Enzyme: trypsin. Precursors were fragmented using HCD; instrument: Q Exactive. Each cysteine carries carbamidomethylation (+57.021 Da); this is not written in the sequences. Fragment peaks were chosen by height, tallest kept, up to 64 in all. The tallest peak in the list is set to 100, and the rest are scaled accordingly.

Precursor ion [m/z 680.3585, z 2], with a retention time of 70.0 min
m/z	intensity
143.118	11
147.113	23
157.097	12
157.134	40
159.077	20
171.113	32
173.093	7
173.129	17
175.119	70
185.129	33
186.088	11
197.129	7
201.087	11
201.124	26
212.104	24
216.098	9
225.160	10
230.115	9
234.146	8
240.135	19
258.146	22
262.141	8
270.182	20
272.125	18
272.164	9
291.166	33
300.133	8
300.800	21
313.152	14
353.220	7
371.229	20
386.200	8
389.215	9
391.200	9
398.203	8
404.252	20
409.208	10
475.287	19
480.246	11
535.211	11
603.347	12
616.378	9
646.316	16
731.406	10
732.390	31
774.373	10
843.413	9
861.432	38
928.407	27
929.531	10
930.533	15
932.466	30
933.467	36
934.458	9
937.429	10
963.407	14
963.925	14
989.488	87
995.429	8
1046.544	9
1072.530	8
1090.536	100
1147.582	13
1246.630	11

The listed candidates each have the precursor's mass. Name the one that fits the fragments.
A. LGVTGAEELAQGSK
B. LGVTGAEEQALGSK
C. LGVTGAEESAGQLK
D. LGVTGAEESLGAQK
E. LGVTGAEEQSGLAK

LGVTGAEEQALGSK, listed as B.

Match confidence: 99%
Fragment annotation:
a2 143.118
y1 147.113
int GV 157.097
int AL-CO 157.134
int TG 159.077
b2 171.113
int AE-CO 173.093
int VT-CO 173.129
int AL 185.129
int AE 201.087
int VT 201.124
int TGA-H2O 212.104
int TGA 230.115
y2 234.146
int GVT-H2O 240.135
int GVT 258.146
b3 270.182
y3 291.166
b4-H2O 353.220
b4 371.229
y4 404.252
y5 475.287
y6 603.347
y7 732.390
y8-H2O 843.413
y8 861.432
y9 932.466
y10 989.488
y11-H2O 1072.530
y11 1090.536
y13 1246.630